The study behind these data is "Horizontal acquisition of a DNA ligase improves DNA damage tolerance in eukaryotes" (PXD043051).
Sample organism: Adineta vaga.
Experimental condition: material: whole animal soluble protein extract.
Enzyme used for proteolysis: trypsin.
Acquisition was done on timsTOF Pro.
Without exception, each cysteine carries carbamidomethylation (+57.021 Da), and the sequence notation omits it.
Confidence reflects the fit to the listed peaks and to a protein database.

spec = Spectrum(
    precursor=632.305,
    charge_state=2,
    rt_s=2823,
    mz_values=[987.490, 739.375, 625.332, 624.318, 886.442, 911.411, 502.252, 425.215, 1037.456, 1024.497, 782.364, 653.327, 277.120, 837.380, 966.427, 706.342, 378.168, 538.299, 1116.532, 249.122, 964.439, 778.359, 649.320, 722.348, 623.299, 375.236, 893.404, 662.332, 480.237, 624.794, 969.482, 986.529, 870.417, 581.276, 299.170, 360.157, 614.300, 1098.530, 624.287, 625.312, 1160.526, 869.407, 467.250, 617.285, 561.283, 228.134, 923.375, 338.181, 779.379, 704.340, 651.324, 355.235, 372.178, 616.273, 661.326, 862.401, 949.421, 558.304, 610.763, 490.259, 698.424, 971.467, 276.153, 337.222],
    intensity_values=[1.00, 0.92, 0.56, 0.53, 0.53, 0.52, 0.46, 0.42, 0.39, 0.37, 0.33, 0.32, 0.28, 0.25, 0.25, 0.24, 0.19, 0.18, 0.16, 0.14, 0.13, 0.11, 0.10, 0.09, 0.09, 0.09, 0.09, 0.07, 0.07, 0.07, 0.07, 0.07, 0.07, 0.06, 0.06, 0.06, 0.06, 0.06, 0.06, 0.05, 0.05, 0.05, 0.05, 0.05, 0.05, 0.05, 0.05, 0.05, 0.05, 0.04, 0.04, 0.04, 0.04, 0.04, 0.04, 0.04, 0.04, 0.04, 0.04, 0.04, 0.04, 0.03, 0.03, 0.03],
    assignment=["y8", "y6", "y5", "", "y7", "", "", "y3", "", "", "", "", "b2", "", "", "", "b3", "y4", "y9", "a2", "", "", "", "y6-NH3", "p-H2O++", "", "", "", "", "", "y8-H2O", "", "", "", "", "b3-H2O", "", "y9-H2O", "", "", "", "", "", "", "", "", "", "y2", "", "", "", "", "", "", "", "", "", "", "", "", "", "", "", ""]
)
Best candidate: FETFNSISYR
Reliability: high, 99%
Alternative assignments: -
Formula: C58H82N14O18
Monoisotopic mass: 1262.5932 Da
Neutral mass: 1262.595 Da
Residues the ladder does not order: Y9-R10